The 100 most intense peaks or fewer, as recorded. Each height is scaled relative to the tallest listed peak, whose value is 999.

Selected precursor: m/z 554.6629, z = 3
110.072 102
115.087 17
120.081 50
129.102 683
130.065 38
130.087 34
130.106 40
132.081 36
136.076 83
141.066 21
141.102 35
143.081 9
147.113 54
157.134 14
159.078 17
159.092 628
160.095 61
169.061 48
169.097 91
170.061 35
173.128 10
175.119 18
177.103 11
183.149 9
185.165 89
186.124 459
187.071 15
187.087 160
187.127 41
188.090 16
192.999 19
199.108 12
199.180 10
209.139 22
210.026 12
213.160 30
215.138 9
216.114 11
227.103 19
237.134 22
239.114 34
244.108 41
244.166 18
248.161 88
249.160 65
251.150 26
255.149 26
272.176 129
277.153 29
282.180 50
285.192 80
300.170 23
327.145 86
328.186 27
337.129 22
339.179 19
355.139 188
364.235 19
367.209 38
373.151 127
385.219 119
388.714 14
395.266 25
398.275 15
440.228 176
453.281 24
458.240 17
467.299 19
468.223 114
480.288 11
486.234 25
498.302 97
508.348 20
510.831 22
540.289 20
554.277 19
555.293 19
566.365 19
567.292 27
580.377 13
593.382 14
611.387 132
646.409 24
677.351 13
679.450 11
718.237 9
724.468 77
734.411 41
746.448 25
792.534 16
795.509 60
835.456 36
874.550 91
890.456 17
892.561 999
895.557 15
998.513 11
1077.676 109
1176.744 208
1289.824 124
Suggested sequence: EGWIVGKPAILLHTK
Chance of being right: 99%
Calculated monoisotopic mass: 1660.9665 Da
Error: +0.2 ppm
Share of listed intensity explained: 79%
Bonds covered: 13 of 14
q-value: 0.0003
Protein: Photosystem II stability/assembly factor (LOC100843413, A0A0Q3H0S0)
Location: 142-156
What each peak is: 147.113 -> y(1), 248.161 -> y(2), 385.219 -> y(3), 498.302 -> y(4), 611.387 -> y(5), 724.468 -> y(6), 795.509 -> y(7), 892.561 -> y(8), 510.831 -> y(9)++, 1077.676 -> y(10), 1176.744 -> y(11), 1289.824 -> y(12), 187.071 -> b(2), 373.151 -> b(3), 486.234 -> b(4), 129.102 -> y(1)-H2O, 130.087 -> y(1)-NH3, 367.209 -> y(3)-H2O, 480.288 -> y(4)-H2O, 593.382 -> y(5)-H2O, 874.550 -> y(8)-H2O, 169.061 -> b(2)-H2O, 355.139 -> b(3)-H2O, 468.223 -> b(4)-H2O, 567.292 -> b(5)-H2O, 159.078 -> a(2), 458.240 -> a(4), 141.102 -> PA-CO internal, 169.097 -> PA internal, 185.165 -> IV-CO internal, 186.124 -> GK internal, 213.160 -> IV internal, 216.114 -> GW-CO internal, 239.114 -> HT internal, 244.108 -> GW internal, 251.150 -> LH internal, 272.176 -> WI-CO internal, 282.180 -> PAI internal, 285.192 -> VGK internal, 300.170 -> WI internal, 364.235 -> LLH internal, 395.266 -> PAIL internal, 398.275 -> IVGK internal, 508.348 -> PAILL internal, 110.072 -> Imm-H, 159.092 -> Imm-W, 130.106 -> y(1)-H2O iso1, 160.095 -> Imm-W iso1, 187.127 -> GK internal iso1

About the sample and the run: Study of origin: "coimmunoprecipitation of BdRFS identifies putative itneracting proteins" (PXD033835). The biological source of the sample is Brachypodium distachyon. Sample conditions: material: leaf; health: healthy; extract: co-immunoprecipitation eluate, in-gel trypsin digest. For digestion, trypsin was used. Which instrument? Q Exactive HF. Fragment peaks have been charge-reduced to 1+ wherever their charge could be determined.